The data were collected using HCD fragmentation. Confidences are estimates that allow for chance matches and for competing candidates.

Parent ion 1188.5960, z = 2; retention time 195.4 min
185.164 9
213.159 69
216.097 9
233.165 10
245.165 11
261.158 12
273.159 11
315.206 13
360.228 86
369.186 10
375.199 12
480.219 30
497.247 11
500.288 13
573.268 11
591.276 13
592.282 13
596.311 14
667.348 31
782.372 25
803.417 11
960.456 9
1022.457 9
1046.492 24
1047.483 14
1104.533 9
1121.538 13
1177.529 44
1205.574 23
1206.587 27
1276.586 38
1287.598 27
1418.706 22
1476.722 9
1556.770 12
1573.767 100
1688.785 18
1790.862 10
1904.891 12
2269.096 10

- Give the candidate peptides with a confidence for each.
  IVFLNTDPSIVMTYDAVQNVH
How sure: 99%

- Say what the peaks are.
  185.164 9 a_2
213.159 69 b_2
216.097 9 int(NT)
233.165 10 int(FL-CO)
245.165 11 none
261.158 12 int(FL)
273.159 11 none
315.206 13 none
360.228 86 b_3
369.186 10 y_3
375.199 12 int(FLN)
480.219 30 y_4-NH3
497.247 11 y_4
500.288 13 none
573.268 11 none
591.276 13 none
592.282 13 none
596.311 14 y_5
667.348 31 y_6
782.372 25 y_7
803.417 11 b_7
960.456 9 none
1022.457 9 none
1046.492 24 y_9
1047.483 14 none
1104.533 9 none
1121.538 13 none
1177.529 44 y_10
1205.574 23 none
1206.587 27 none
1276.586 38 y_11
1287.598 27 none
1418.706 22 none
1476.722 9 y_13
1556.770 12 y_14-NH3
1573.767 100 y_14
1688.785 18 y_15
1790.862 10 none
1904.891 12 none
2269.096 10 none

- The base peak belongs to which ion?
  At m/z 1573.767: y_14, corresponding to the last 14 residues (PSIVMTYDAVQNVH), charge 1+.